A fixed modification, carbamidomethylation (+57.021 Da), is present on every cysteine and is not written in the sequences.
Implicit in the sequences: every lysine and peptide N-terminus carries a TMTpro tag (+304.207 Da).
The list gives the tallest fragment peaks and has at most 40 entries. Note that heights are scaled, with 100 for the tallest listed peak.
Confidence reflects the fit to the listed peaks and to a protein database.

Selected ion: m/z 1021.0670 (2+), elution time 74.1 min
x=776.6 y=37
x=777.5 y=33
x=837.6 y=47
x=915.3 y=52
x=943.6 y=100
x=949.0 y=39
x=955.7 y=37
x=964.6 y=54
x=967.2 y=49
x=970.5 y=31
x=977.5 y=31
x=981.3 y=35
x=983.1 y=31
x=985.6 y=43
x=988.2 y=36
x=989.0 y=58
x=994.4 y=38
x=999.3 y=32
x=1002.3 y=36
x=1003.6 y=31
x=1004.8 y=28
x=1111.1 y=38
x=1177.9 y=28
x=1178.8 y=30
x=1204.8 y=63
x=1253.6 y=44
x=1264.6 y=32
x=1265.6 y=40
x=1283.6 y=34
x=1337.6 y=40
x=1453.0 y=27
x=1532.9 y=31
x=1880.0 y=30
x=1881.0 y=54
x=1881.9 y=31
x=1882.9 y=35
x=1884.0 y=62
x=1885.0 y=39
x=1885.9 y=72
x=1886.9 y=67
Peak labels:
b_5: 837.6
y_8: 915.3
y_11: 1204.8
y_14: 1532.9
What it could be:
  GFTNLSTTLSAQELVR (uncertain, 60%)
  anything else (uncertain, 40%)
Measured neutral mass: 2040.119 Da

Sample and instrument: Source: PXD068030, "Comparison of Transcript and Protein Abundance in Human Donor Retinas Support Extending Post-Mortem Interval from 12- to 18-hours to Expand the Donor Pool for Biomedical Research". The sample was taken from Homo sapiens. Conditions of this sample: material: retina (macular punch inferior to fovea); mixed in multiplex: post-mortem interval 12 h and 18 h, 7 donors; fraction: high pH fraction 29% acetonitrile. Digestion enzyme: trypsin. The peptide ions were fragmented by CID; the mass spectrometer was Orbitrap Eclipse. Fragment m/z values are accurate only to about 0.5.